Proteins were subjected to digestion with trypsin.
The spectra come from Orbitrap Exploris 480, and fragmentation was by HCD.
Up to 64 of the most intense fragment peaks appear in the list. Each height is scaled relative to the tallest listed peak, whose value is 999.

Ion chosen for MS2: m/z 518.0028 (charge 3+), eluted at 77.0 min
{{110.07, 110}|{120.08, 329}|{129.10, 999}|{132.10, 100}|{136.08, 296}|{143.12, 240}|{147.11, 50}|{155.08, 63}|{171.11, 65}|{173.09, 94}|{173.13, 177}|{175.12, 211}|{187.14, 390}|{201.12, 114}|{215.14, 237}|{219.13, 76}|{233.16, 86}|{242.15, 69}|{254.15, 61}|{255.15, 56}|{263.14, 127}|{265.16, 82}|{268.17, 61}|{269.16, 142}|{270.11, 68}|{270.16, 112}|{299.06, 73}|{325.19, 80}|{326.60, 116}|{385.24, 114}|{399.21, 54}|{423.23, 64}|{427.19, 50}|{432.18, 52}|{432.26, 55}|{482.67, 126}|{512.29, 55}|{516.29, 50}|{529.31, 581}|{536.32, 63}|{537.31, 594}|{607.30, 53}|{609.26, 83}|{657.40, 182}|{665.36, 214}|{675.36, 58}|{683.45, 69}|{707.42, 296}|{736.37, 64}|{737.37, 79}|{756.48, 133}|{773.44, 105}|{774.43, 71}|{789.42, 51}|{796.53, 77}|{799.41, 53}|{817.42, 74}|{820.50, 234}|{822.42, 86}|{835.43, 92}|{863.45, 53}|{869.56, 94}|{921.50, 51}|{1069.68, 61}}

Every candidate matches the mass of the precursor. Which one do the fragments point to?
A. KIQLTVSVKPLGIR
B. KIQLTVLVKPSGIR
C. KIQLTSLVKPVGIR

B (KIQLTVLVKPSGIR). Matched b and y ion counts: 4 for A, 10 for B and 2 for C.

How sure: 99%
Fragment ions: y5 529.31; y1 175.12; y6 657.40; y7 756.48; y8 869.56; b4-H2O++ 233.16; y5++ 265.16; b7 796.53; b6 683.45; y10 1069.68; y4 432.26